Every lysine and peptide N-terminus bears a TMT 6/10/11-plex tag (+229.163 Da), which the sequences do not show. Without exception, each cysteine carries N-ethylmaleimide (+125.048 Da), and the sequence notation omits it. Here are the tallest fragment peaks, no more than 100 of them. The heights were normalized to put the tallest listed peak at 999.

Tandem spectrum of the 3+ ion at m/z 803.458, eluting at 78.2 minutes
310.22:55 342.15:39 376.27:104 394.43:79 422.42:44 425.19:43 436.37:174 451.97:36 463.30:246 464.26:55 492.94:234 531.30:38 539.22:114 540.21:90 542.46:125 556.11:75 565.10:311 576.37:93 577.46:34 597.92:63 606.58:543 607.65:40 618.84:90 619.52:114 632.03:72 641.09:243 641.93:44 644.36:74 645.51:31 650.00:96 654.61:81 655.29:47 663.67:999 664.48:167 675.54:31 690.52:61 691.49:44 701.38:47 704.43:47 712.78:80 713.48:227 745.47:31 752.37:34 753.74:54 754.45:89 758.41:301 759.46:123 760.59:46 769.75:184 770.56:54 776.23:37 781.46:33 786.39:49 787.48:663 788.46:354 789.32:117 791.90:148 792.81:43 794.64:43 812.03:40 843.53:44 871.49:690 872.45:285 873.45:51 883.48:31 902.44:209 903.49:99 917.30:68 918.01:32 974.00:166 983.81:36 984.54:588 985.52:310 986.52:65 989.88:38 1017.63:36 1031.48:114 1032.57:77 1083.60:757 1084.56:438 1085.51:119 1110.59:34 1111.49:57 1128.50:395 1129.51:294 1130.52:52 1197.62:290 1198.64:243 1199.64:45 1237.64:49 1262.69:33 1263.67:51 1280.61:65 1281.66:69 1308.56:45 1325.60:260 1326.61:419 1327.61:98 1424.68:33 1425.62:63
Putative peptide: ATEIGGILVNT(-h2o)PEDPNLSK
How sure: highly likely
Mods: dehydration on T11
Elemental formula: C101[13C]8H180N24[15N]2O34
Backbone bonds with an ion: 16 of 18
Source protein: Bifunctional epoxide hydrolase 2 (Ephx2, P34914)
Order not shown by the fragments: A1-E3
Labelled peaks:
376.27: y1
436.37: b7++
463.30: y2
464.26: y2 isotope
492.94: b8++
531.30: b3
542.46: b9++
565.10: y8++
576.37: y3
577.46: y3 isotope
606.58: y9++
641.09: b11++
644.36: b4
645.51: b4 isotope
663.67: y10++
690.52: y4
701.38: b5
712.78: y11++
758.41: b6
759.46: b6 isotope
769.75: y12++
787.48: y5
788.46: y5 isotope
871.49: b7
872.45: b7 isotope
902.44: y6
903.49: y6 isotope
974.00: b17++
984.54: b8
985.52: b8 isotope
1031.48: y7
1032.57: y7 isotope
1083.60: b9
1084.56: b9 isotope
1110.59: y8-H2O
1111.49: y8-NH3
1128.50: y8
1129.51: y8 isotope
1197.62: b10
1198.64: b10 isotope
1262.69: b11-H2O
1263.67: b11-NH3
1280.61: b11
1325.60: y10
1424.68: y11

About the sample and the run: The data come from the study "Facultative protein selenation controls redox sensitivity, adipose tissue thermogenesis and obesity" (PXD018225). Sample origin: Mus musculus. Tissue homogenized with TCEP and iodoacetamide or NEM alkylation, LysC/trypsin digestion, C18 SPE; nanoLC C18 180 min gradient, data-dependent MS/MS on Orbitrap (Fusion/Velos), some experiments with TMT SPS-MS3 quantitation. Digest: trypsin. Instrument: LTQ Orbitrap Velos; fragmentation: CID. MS2 resolution: low (0.5 m/z tolerance).